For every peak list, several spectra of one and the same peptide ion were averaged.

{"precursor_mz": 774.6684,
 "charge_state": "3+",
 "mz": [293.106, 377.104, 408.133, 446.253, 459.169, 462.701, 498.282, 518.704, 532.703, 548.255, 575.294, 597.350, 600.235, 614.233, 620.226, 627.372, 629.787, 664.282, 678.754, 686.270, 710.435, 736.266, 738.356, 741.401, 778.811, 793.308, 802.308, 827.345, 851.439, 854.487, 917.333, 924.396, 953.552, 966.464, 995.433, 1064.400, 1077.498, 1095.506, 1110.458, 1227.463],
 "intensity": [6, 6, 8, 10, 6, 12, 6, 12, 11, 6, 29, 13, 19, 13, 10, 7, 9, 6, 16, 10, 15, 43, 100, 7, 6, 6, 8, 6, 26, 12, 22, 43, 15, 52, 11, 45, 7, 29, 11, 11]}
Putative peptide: MQEHFEDFYEDIYEELGK
How sure: confident
Close rivals: -
PTMs: none
Molecular formula: C105H144N22O36S
Calculated monoisotopic mass: 2320.9834 Da
Share of listed intensity explained: 67%
Cleavages seen: 9 of 17
Residues whose order the peaks leave open: M1-E6, E15-K18
Labelled peaks: YE internal at 293.106; YED internal at 408.133; y4+ at 446.253; b7++ at 459.169; b8++ at 532.703; y9++ at 548.255; y5+ at 575.294; b9++ at 614.233; y10++ at 629.787; b10++ at 678.754; b11++ at 736.266; y6+ at 738.356; b6+ at 802.308; y7+ at 851.439; b7+ at 917.333; y8+ at 966.464; b8+ at 1064.400; y9-H2O+ at 1077.498; y9+ at 1095.506; b9+ at 1227.463

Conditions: The biological material was derived from Zea mays. MS2 fragmentation method: CID.